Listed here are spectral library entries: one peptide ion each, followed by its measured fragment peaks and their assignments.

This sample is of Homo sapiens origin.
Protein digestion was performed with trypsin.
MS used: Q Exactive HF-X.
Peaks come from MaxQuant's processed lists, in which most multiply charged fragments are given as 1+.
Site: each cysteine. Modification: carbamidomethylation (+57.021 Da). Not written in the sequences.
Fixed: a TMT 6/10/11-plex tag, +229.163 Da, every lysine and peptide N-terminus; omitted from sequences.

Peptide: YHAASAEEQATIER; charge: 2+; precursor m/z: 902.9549
[1805.911,100]
[230.171,70] <tag ion>
[1648.784,58]
[393.235,50] <b1>
[530.294,38] <b2>
[1275.621,34] <y12>
[175.119,34] <y1>
[365.240,32] <a1>
[1413.683,28]
[1205.588,25]
[601.331,21] <b3>
[1088.524,18] <b8>
[1134.549,18]
[1216.584,17] <b9>
[502.298,15] <a2>
[110.072,14] <immonium H>
[717.391,14] <y6>
[672.368,11] <b4>
[209.104,9] <HA internal>
[1576.744,9]
[1787.897,7]
[1105.551,7]
[1046.516,7] <y9>
[1287.621,7] <b10>
[847.437,6] <y7 iso1>
[1370.656,6] <b11-H2O>
[1630.767,6]
[846.434,6] <y7>
[759.402,6] <b5>
[287.136,5] <y2-NH3>
[173.150,5]
[176.160,5]
[589.333,5] <y5>
[830.441,5] <b6>
[960.486,4]
[573.336,4] <a3>
[518.295,4] <y4>
[138.055,4]
[975.477,4] <y8>
[812.426,4] <b6-H2O>
Reliability: 99%

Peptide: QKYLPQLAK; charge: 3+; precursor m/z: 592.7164
[120.081,100]
[614.348,85]
[486.289,69]
[358.230,63] <b1>
[230.171,55] <tag ion>
[544.322,55]
[878.552,47] <b3>
[503.315,43]
[659.349,42]
[175.119,39]
[850.557,36] <a3>
[963.641,33] <a4>
[991.637,31] <b4>
[375.256,29]
[785.511,28] <y5>
[886.477,28]
[243.648,23]
[586.353,20]
[447.314,20] <y2>
[715.489,20] <b2>
[101.071,20] <immonium Q>
[376.276,19] <y1>
[102.055,19]
[761.417,16]
[772.433,14]
[330.235,13] <a1>
[527.295,13]
[560.398,12] <y3>
[244.094,12]
[1621.021,12]
[1216.748,11] <b6>
[890.460,11]
[231.113,11]
[240.098,11]
[288.204,11]
[1015.520,10]
[733.422,10]
[416.263,10]
[158.093,10]
[1004.502,9]
Reliability: 99%

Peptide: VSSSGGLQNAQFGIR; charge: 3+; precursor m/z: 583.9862
[230.171,100] <tag ion>
[400.276,77]
[704.380,65] <b6>
[566.351,64]
[1595.988,51]
[661.328,44]
[399.200,42]
[416.226,40]
[175.119,36] <y1>
[574.296,29]
[556.367,28]
[1592.979,27]
[372.282,25]
[805.433,21] <y7>
[287.193,21]
[375.167,20]
[792.369,18]
[233.129,18]
[110.071,17]
[906.410,16]
[376.277,16]
[676.384,14] <a6>
[492.293,14] <y4>
[487.264,14]
[471.313,13]
[647.357,13] <b5>
[101.071,13] <immonium Q>
[844.479,11]
[345.225,11] <y3>
[817.459,11] <b7>
[158.093,11] <y1-NH3>
[329.239,10] <b1>
[104.053,10]
[816.483,10]
[136.076,10]
[620.352,10] <y5>
[301.208,9]
[958.518,9]
[691.390,9] <y6>
[318.208,9]
Reliability: 99%